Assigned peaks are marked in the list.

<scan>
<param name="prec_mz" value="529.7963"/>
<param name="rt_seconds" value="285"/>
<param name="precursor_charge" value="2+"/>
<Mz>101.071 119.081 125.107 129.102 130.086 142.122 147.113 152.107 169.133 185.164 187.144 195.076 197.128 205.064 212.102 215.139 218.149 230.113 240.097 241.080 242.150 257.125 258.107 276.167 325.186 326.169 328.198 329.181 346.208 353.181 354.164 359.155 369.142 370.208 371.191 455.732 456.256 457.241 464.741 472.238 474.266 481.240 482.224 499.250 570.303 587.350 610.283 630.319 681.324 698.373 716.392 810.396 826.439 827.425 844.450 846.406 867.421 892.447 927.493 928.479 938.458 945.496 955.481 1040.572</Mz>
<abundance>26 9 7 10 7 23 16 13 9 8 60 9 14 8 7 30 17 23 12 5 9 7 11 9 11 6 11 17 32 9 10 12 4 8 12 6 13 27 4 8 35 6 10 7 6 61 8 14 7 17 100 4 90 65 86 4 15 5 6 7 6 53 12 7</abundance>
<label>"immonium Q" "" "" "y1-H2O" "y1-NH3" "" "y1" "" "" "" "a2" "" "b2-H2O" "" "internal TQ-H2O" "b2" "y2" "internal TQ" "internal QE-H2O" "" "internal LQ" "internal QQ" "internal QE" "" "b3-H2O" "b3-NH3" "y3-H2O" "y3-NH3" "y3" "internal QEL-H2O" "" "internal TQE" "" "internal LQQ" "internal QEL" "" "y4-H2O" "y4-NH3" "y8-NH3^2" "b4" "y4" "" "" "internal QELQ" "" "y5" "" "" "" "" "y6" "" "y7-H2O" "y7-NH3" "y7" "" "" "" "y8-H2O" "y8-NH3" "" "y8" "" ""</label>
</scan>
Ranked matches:
* LTQELQQAK | very high, 99%
Modifications: none
Molecular formula: C45H79N13O16
Matched intensity: 79%
Bond coverage: 8 of 8
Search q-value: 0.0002
Neutral mass: 1057.578 Da

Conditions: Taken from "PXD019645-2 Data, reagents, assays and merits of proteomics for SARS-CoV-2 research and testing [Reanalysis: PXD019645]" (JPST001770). Digestion: trypsin. Mass spectrometer used: Orbitrap Fusion Lumos.